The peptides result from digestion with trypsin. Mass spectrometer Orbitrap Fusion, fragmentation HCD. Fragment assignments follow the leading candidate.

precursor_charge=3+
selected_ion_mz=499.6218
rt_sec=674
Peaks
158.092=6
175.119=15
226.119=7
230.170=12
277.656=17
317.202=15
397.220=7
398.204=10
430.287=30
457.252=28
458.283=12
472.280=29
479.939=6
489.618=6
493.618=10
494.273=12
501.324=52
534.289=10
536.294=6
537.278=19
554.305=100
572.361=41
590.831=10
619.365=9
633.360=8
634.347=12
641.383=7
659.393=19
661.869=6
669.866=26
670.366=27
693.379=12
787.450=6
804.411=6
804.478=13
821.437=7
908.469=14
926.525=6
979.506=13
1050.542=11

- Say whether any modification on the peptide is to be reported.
  Yes, specifically a TMT 6/10/11-plex tag on the N-terminus.

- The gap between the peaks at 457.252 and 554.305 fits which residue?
  Spacing 97.053 -> proline (P), residue mass 97.053.

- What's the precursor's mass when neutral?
  Subtract 1.00728 from the m/z and multiply the result by 3: 1495.844 Da.

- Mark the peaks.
  158.092  y1-NH3
175.119  y1
226.119  internal PQ
230.170  whole tag
277.656  y5²⁺
317.202  b1
430.287  b2
457.252  y4
472.280  b7²⁺
493.618  parent-H2O³⁺
501.324  b3
534.289  y10²⁺
537.278  y5-NH3
554.305  y5
572.361  b4
590.831  y11²⁺
633.360  b10²⁺
641.383  b5-H2O
659.393  b5
661.869  b11²⁺
693.379  y6-NH3
787.450  b6
821.437  y7-NH3
908.469  y8-NH3
926.525  b7-NH3
979.506  y9-NH3
1050.542  y10-NH3

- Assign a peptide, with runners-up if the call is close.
  #1 [TMT6plex]-SLAASQRPPQGR 0.99

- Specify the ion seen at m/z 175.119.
  The ion y1 accounts for m/z 175.119: the last residue (R), charge 1+.